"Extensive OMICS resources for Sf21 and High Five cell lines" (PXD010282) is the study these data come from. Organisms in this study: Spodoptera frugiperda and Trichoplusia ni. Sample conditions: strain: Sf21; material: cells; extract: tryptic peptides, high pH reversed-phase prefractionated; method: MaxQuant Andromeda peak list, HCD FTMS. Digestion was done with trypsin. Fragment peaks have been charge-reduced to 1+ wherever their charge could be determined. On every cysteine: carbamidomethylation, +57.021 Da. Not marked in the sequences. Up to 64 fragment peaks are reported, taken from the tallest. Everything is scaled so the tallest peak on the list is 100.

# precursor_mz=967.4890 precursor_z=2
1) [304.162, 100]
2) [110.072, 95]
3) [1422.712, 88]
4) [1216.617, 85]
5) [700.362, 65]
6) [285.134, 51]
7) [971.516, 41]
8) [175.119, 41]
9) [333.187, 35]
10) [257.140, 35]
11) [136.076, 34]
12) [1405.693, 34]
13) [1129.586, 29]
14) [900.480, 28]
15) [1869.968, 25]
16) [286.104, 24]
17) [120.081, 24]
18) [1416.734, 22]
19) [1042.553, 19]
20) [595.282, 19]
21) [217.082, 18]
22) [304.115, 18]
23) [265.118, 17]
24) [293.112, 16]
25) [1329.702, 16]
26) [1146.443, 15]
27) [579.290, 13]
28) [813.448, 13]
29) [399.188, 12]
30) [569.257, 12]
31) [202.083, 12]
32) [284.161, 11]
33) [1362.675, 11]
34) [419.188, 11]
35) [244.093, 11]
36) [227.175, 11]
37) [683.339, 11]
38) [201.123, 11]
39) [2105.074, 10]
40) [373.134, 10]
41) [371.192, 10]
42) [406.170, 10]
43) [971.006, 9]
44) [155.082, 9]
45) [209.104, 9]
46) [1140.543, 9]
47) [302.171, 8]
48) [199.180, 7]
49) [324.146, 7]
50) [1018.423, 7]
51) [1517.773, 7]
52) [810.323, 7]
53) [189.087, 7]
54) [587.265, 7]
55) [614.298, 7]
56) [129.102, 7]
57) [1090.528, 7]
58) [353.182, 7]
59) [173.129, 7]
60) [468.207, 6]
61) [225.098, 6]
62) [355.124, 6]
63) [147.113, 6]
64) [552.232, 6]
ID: SESLTSISSAASLPALDER, probability 99%
Mods: none
Molecular formula: C80H136N22O33
Error: -0.3 ppm
Explained intensity: 46%
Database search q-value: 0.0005
Precursor neutral mass: 1932.963 Da
Peak annotations: 175.119 = y1; 304.162 = y2; 419.188 = y3; 700.362 = y6; 813.448 = y7; 900.480 = y8; 971.516 = y9; 1042.553 = y10; 1129.586 = y11; 1216.617 = y12; 1329.702 = y13; 1416.734 = y14; 1517.773 = y15; 217.082 = b2; 304.115 = b3; 683.339 = y6-NH3; 286.104 = b3-H2O; 399.188 = b4-H2O; 587.265 = b6-H2O; 189.087 = a2; 173.129 = int SL-CO; 201.123 = int SL; 284.161 = int SLT-H2O; 302.171 = int SLT